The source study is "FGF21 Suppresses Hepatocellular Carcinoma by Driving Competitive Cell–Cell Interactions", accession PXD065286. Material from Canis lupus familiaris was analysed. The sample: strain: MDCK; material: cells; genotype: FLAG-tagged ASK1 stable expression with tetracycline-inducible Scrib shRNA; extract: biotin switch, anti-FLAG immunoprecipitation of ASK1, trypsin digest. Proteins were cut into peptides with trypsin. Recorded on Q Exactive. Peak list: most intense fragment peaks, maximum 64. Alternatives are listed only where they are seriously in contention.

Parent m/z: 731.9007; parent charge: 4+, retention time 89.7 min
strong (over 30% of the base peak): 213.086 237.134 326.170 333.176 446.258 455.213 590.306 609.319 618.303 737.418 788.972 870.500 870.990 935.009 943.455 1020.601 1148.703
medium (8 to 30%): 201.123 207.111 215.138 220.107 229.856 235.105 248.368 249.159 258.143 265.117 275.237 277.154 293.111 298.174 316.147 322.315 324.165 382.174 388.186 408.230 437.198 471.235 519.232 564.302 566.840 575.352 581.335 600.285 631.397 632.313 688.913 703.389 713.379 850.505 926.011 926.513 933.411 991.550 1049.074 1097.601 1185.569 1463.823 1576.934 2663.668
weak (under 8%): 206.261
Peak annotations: 333.176 -> y3, 446.258 -> y4, 609.319 -> y5, 737.418 -> y6, 850.505 -> y7, 1020.601 -> y9, 1148.703 -> y10, 631.397 -> y11^2, 688.913 -> y12^2, 1463.823 -> y13, 1576.934 -> y14, 788.972 -> y14^2, 870.500 -> y15^2, 935.009 -> y16^2, 991.550 -> y17^2, 1049.074 -> y18^2, 1097.601 -> y19^2, 237.134 -> b2, 324.165 -> b3, 471.235 -> b4, 618.303 -> b5, 943.455 -> b8, 258.143 -> y2-H2O, 316.147 -> y3-NH3, 926.011 -> y16-H2O^2, 926.513 -> y16-NH3^2, 600.285 -> b5-H2O, 713.379 -> b6-H2O, 590.306 -> a5, 201.123 -> internal LS, 207.111 -> internal SF-CO, 213.086 -> internal PD, 235.105 -> internal SF, 249.159 -> internal YL-CO, 265.117 -> internal EY-CO, 277.154 -> internal YL, 293.111 -> internal EY, 326.170 -> internal IPD, 382.174 -> internal SFF, 408.230 -> internal FFI, 455.213 -> internal PDIE, 519.232 -> internal HSFF
Potential peptides:
1) VHSFFIPDIEYLSDLKGLIKYLGEK (secure)
Theoretical neutral mass: 2923.5735 Da; Precursor mass error: +0.1 ppm; Bond coverage: 20 of 24